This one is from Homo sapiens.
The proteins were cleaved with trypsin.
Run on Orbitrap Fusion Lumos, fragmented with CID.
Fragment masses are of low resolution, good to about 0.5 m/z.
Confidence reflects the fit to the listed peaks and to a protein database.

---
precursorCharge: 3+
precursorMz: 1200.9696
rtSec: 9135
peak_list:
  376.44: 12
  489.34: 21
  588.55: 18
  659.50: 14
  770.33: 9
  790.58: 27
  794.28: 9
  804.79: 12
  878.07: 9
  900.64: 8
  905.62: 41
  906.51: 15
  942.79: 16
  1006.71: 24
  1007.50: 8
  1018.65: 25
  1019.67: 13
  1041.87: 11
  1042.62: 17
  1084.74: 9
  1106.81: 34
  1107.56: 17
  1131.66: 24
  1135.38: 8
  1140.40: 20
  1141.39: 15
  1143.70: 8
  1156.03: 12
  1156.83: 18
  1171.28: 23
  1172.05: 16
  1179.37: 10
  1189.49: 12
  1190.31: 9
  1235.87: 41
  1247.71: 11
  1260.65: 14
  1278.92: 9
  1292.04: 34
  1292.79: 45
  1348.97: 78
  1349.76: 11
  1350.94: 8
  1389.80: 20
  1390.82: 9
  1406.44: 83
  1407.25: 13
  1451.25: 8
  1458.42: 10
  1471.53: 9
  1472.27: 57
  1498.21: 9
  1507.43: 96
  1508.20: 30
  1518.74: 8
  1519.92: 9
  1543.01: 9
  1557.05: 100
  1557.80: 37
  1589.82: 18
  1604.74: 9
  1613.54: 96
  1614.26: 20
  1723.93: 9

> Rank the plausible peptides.
[+229.1629]-LAHHLVALYYQSEEQAEEELLDMAVLK[+229.1629]
Match confidence: very strong

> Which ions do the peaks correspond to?
376.44 (y_1); 489.34 (y_2); 588.55 (y_3); 659.50 (y_4); 790.58 (y_5); 905.62 (y_6); 1018.65 (y_7); 1131.66 (y_8); 1260.65 (y_9); 1389.80 (y_10); 1518.74 (y_11); 1589.82 (y_12); 900.64 (b_6); 1084.74 (b_8); 1247.71 (b_9); 770.33 (b_11^2); 878.07 (b_13^2); 942.79 (b_14^2); 1006.71 (b_15^2); 1041.87 (b_16^2); 1106.81 (b_17^2); 1171.28 (b_18^2); 1235.87 (b_19^2); 1292.04 (b_20^2); 1348.97 (b_21^2); 1406.44 (b_22^2); 1507.43 (b_24^2); 1557.05 (b_25^2); 1613.54 (b_26^2); 1498.21 (b_24-18^2); 906.51 (y_6 M+1); 1019.67 (y_7 M+1); 1390.82 (y_10 M+1); 1519.92 (y_11 M+1)

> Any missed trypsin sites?
Missed sites: 0.

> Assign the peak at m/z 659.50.
The ion at m/z 659.50 is y_4, corresponding to the last 4 residues (AVLK), charge 1+.

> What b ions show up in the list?
b6, b8, b9, b11, b13, b14, b15, b16, b17, b18, b19, b20, b21, b22, b24, b25 and b26.

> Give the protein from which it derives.
DNA replication licensing factor MCM4 (MCM4, P33991), residues 662 to 688.